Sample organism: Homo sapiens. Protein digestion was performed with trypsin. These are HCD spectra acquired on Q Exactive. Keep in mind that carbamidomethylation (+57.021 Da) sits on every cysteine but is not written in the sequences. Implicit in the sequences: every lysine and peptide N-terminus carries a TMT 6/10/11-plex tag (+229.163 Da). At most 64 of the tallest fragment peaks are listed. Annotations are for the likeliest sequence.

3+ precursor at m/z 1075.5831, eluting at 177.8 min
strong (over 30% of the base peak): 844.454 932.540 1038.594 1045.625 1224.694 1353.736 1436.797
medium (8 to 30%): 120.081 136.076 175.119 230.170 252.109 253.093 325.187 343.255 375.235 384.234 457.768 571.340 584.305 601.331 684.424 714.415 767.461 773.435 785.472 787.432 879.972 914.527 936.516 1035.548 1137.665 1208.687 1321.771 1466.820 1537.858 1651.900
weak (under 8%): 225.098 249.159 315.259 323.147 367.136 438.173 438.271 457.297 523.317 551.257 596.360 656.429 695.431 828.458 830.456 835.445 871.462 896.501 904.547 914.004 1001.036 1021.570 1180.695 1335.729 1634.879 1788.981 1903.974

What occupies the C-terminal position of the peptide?
Arginine, symbol R.

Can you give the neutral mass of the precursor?
3223.727 Da [(m/z − 1.00728) × 3].

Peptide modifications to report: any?
Modifications to report: none.

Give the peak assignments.
F immonium	120.081
Y immonium	136.076
y1	175.119
DH-CO internal	225.098
tag ion	230.170
HN internal	252.109
DH internal	253.093
a1	315.259
HNA internal	323.147
PLN internal	325.187
b1	343.255
DHN internal	367.136
y3	375.235
DHNA internal	438.173
PLNL internal	438.271
b2	457.297
b3	571.340
y5-NH3	584.305
y5	601.331
a4	656.429
b4	684.424
y6	714.415
b5-H2O	767.461
b5	785.472
b11^2	787.432
y7	828.458
b12-H2O^2	835.445
b12^2	844.454
b13-NH3^2	871.462
b13^2	879.972
a6	904.547
b6-H2O	914.527
b6	932.540
b14^2	936.516
b15^2	1001.036
y9-NH3	1021.570
b16-H2O^2	1035.548
y9	1038.594
b7	1045.625
y10	1137.665
a8	1180.695
b8	1208.687
y11	1224.694
b9	1321.771
y12-H2O	1335.729
y12	1353.736
b10	1436.797
y13	1466.820
y14	1537.858
y15-NH3	1634.879
y15	1651.900
y17	1903.974

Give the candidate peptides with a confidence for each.
LNNLTFLYLDHNALESVPLNLPESLR (probable, 90%)